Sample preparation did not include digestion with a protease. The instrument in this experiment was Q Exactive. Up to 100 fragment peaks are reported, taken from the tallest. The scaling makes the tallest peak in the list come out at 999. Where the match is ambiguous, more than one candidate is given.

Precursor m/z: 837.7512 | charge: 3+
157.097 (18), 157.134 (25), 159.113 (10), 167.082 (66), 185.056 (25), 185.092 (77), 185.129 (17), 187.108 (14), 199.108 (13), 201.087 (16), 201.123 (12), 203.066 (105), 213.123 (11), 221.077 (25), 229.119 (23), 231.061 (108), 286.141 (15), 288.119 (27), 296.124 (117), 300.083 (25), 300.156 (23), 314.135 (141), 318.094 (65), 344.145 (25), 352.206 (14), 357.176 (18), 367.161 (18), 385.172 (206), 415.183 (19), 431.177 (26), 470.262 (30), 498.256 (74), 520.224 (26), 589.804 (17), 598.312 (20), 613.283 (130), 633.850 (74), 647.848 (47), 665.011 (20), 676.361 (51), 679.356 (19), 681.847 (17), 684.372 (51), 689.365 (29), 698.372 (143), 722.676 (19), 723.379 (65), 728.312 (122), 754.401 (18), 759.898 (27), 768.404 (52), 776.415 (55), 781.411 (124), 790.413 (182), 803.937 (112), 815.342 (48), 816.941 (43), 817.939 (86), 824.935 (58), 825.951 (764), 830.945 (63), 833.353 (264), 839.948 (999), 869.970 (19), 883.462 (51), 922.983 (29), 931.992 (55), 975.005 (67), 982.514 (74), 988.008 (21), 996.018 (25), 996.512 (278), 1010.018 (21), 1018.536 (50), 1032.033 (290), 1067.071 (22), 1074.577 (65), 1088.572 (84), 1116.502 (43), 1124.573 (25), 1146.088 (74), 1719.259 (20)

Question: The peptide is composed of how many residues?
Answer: Its length is 24 residues.

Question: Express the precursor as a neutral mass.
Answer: The value is 2510.232 Da, the product of (m/z − 1.00728) and 3.

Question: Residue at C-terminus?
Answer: It is serine (S).

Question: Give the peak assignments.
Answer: 839.948 [b16^2] | 1032.033 [b20^2] | 996.512 [b19^2] | 833.353 [y8] | 385.172 [int(PSEA)] | 790.413 [b15^2] | 698.372 [b13^2] | 314.135 [int(PSE)] | 613.283 [int(PSEALD)] | 781.411 [b15-18^2] | 296.124 [int(PSE-18)] | 231.061 [int(DD)] | 203.066 [y2-18] | 1088.572 [b21^2] | 185.092 [int(PS)] | 498.256 [int(PSEAL)] | 1146.088 [b22^2] | 167.082 [int(PS-18)] | 723.379 [b7] | 318.094 [y3-18] | 830.945 [b16-18^2] | 931.992 [b18^2] | 815.342 [y8-18] | 647.848 [b12^2] | 1116.502 [y11] | 922.983 [b18-18^2] | 689.365 [b13-18^2] | 288.119 [int(SEA)] | 520.224 [y5] | 431.177 [y4-18] | 221.077 [y2] | 157.134 [int(AL-28)] | 344.145 [int(LDD)] | 229.119 [int(LD)] | 300.156 [int(ALD)] | 598.312 [b11^2] | 415.183 [int(ALDD)] | 157.097 [int(PS-28)] | 185.129 [int(AL)] | 589.804 [b11-17^2] | 201.087 [int(EA)] | 286.141 [int(TPS)] | 187.108 [int(SV)] | 199.108 [b2] | 201.123 [int(VT)] | 159.113 [int(SV-28)]

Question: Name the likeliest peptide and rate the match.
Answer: TPARAPETRSQVTPSVPSEALDDS
Confidence: 0.99

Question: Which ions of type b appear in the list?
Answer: b2, b7, b11, b12, b13, b15, b16, b18, b19, b20, b21 and b22.

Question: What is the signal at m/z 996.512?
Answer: Assignment for m/z 996.512: b19^2, i.e. the first 19 residues (TPARAPETRSQVTPSVPSE), charge 2+.